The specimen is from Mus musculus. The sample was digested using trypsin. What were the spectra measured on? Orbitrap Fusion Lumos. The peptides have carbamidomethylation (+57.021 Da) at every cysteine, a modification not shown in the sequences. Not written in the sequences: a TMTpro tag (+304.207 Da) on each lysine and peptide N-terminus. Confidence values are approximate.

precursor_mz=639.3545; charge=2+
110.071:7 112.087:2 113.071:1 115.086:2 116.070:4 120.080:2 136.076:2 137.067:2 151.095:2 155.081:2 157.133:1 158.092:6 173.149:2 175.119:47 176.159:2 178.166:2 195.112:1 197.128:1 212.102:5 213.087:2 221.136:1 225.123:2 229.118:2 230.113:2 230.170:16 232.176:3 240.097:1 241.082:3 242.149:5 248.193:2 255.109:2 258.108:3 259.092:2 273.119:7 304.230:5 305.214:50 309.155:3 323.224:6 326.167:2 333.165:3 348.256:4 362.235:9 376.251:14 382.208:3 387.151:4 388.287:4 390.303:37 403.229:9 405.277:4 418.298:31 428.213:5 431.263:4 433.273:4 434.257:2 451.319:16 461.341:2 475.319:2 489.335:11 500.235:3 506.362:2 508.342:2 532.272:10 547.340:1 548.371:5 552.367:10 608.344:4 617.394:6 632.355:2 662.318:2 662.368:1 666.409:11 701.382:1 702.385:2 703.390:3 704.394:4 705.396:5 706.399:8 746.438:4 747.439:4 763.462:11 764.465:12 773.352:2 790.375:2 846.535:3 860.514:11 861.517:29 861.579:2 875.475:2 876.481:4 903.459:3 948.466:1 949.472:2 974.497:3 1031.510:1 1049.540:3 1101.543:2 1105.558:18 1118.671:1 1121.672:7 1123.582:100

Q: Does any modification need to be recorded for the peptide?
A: Nope.

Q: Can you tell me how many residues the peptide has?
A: It contains 8 residues.

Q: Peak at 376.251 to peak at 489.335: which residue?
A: The gap amounts to 113.084; the matching residue is leucine or isoleucine (L/I) at residue mass 113.084.

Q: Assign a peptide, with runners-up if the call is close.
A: ALQEEIDR (0.95)

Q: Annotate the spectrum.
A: cleaved tag 305.214; y1 175.119; b1 376.251; b2 489.335; y4 532.272; y3 403.229; y2-NH3 273.119; b3 617.394; y1-NH3 158.092; b4 746.438; a1 348.256; immonium R-NH3 112.087; a2 461.341; b5 875.475

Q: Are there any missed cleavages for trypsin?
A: None present.

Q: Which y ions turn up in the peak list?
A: y1, y3 and y4.

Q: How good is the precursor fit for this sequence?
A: The deviation from the calculated m/z of 639.3547 is -0.3 ppm.